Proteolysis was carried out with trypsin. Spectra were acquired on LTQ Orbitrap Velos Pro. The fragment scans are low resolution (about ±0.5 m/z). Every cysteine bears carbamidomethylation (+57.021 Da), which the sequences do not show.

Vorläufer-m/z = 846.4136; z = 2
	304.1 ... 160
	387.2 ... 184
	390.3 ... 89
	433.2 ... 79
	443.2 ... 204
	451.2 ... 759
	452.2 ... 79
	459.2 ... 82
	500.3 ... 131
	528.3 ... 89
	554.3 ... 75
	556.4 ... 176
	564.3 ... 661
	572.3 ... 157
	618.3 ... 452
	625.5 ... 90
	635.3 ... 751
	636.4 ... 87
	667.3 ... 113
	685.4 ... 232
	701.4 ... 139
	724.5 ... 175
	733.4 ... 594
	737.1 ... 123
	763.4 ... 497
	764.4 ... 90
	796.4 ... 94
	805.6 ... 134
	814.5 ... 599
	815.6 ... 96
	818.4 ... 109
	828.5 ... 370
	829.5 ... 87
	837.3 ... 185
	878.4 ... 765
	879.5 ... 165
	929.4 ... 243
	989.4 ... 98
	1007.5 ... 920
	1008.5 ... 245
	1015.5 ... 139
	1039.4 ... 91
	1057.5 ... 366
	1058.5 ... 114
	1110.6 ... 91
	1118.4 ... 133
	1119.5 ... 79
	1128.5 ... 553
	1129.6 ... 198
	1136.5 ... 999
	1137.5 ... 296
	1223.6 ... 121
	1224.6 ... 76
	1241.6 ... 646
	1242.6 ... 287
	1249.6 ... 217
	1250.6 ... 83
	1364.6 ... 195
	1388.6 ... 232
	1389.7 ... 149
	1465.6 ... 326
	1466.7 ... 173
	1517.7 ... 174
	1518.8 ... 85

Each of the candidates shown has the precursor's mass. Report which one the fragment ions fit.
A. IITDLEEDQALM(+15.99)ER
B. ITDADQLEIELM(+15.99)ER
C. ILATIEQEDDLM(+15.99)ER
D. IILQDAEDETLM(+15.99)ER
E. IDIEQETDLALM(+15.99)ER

A, IITDLEEDQALM(+15.99)ER. Count of matched b and y ions: 23 for A, 7 for B, 9 for C, 10 for D and 10 for E.

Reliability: confident
Explained peaks: 304.1 (y2) | 451.2 (y3) | 564.3 (y4) | 635.3 (y5) | 763.4 (y6) | 878.4 (y7) | 1007.5 (y8) | 1136.5 (y9) | 1249.6 (y10) | 625.5 (y10++) | 1364.6 (y11) | 1465.6 (y12) | 733.4 (y12++) | 443.2 (b4) | 556.4 (b5) | 685.4 (b6) | 814.5 (b7) | 929.4 (b8) | 1057.5 (b9) | 1128.5 (b10) | 1241.6 (b11) | 1388.6 (b12) | 1517.7 (b13) | 433.2 (y3-H2O) | 618.3 (y5-NH3) | 989.4 (y8-H2O) | 1118.4 (y9-H2O) | 724.5 (y12-H2O++) | 667.3 (b6-H2O) | 796.4 (b7-H2O) | 1039.4 (b9-H2O) | 1110.6 (b10-H2O) | 1223.6 (b11-H2O) | 528.3 (a5) | 837.3 (precursor-H2O++) | 452.2 (y3 13C) | 636.4 (y5 13C) | 764.4 (y6 13C) | 815.6 (b7 13C) | 879.5 (y7 13C) | 1008.5 (y8 13C) | 1058.5 (b9 13C) | 1129.6 (b10 13C) | 1137.5 (y9 13C) | 1242.6 (b11 13C) | 1250.6 (y10 13C) | 1389.7 (b12 13C) | 1466.7 (y12 13C) | 1518.8 (b13 13C)